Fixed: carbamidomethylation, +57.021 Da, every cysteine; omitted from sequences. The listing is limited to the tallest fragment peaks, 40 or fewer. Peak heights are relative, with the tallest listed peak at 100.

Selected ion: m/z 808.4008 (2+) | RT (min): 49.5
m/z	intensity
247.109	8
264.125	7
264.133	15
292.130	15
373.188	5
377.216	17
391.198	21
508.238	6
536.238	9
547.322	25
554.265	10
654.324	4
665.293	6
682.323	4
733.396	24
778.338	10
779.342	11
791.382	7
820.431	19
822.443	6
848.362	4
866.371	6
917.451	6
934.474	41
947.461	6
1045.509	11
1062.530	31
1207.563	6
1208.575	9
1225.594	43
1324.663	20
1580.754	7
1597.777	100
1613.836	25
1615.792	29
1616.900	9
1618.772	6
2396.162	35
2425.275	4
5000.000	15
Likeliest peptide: QYVYQNSWGLTTR (tentative, 50%); or QYVYQNSWGITTR (tentative, 50%)
Measured neutral mass: 1614.787 Da
Interpreted peaks, taking the likeliest candidate:
y10	1225.59
y8	934.47
y9	1062.53
precursor	1615.79
y5	547.32
y6	733.40
b3	391.20
y11	1324.66
y7	820.43
y3	377.22
b2	292.13
a2	264.13
b6-NH3	779.34
y9-NH3	1045.51
b4	554.27
y10-NH3	1208.58
y8-NH3	917.45
b7-NH3	866.37
b5-NH3	665.29
b3-H2O	373.19
b5	682.32
y11-NH3++	654.32

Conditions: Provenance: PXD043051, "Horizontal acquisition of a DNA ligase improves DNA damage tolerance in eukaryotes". The analysed material came from Adineta vaga. Experimental condition: material: whole animal soluble protein extract. Enzymatic digestion was performed using trypsin. Source instrument: timsTOF Pro.